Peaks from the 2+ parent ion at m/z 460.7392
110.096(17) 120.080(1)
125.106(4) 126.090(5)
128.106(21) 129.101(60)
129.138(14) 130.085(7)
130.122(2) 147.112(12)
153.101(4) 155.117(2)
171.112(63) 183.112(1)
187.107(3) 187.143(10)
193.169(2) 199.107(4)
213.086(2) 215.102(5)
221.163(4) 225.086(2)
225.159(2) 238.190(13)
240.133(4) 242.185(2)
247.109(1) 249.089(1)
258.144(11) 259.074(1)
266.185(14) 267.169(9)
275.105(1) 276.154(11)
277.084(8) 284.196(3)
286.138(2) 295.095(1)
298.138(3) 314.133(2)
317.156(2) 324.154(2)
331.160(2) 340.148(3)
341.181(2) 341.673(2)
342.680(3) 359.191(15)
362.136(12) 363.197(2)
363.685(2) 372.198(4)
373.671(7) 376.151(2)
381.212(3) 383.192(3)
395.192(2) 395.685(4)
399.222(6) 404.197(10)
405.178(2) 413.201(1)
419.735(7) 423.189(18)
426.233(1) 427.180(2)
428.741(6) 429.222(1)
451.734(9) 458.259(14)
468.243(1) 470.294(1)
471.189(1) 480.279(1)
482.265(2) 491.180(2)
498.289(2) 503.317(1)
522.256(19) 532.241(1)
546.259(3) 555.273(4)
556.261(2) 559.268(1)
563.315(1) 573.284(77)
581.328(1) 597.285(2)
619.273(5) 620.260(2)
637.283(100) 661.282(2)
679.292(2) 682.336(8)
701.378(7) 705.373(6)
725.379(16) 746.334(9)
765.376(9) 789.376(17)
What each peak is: 147.112 = y1, 276.154 = y2, 423.189 = y3, 522.256 = y4, 637.283 = y5, 765.376 = y6, 383.192 = y6^2, 284.196 = b2, 399.222 = b3, 498.289 = b4, 129.101 = y1-18, 130.085 = y1-17, 258.144 = y2-18, 359.191 = y3-64, 405.178 = y3-18, 458.259 = y4-64, 573.284 = y5-64, 619.273 = y5-18, 620.260 = y5-17, 701.378 = y6-64, 266.185 = b2-18, 267.169 = b2-17, 381.212 = b3-18, 480.279 = b4-18, 581.328 = b5-64, 128.106 = a1, 470.294 = a4, 428.741 = prec-64^2, 451.734 = prec-18^2, 362.136 = int. DVM[Oxidation], 376.151 = int. VM[Oxidation]E, 491.180 = int. DVM[Oxidation]E
Likeliest peptide: [Acetyl]-LKDVM[Oxidation]EK
Posterior probability: 0.85
Next best: none
Mods: acetylation on the N-terminus and oxidation on M5
Molecular formula: C39H69N9O14S
Calculated monoisotopic mass: 919.4685 Da
Precursor error: -5.0 ppm
Explained intensity: 59%
Bond coverage: 6 of 6
From protein: Acetyl-coenzyme A carboxylase carboxyl transferase subunit beta (accD, A5FJY2)
Position in protein: 96-102
Residues the ladder does not order: none

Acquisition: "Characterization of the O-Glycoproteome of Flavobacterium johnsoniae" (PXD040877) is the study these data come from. Source organism: Flavobacterium johnsoniae UW101. Sample details: strain: UW101; material: soluble fraction; extract: SDS-PAGE gel bands, trypsin digest. Digestion: trypsin. Acquisition instrument: Orbitrap Fusion Lumos.